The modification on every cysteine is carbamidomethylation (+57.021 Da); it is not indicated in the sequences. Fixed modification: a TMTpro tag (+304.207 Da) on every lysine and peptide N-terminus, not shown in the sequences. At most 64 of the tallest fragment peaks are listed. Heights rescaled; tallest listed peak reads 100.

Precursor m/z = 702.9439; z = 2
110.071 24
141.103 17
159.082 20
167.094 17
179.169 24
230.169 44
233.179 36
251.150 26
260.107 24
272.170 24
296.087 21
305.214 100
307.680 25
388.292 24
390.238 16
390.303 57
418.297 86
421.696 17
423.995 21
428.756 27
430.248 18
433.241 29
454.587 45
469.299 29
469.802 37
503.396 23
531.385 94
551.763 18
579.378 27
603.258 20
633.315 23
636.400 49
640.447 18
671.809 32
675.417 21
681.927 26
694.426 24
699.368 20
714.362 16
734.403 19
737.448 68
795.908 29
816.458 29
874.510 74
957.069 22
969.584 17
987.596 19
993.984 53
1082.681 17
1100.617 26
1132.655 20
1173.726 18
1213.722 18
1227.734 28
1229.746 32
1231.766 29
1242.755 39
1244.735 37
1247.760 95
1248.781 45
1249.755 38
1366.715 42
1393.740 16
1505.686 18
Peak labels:
110.071  H immonium
305.214  intact tag
390.303  a(1)
418.297  b(1)
428.756  y(5)-H2O²⁺
503.396  a(2)
531.385  b(2)
579.378  y(2)
636.400  y(3)
640.447  a(3)
694.426  p-NH3²⁺
737.448  y(4)
874.510  y(5)
969.584  y(6)-H2O
987.596  y(6)
Match: LLHTGQK
P(correct): 80%
Next best: LIHTGQK [5%]; IIHTGQK [5%]
I/L variants: identical fragment masses.

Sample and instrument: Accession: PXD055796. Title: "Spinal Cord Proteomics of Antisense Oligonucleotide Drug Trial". The sample was prepared from Homo sapiens. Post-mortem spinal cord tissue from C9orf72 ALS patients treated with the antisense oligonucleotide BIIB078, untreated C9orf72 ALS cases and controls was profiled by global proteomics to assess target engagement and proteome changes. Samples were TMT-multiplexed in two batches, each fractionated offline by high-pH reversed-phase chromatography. Sample conditions: run type: fraction series; material: spinal cord tissue; extract: high-pH reversed-phase peptide fraction; fraction: 25. Peptides were generated by digestion with trypsin. The measurements used Orbitrap Astral as the mass spectrometer and HCD for fragmentation.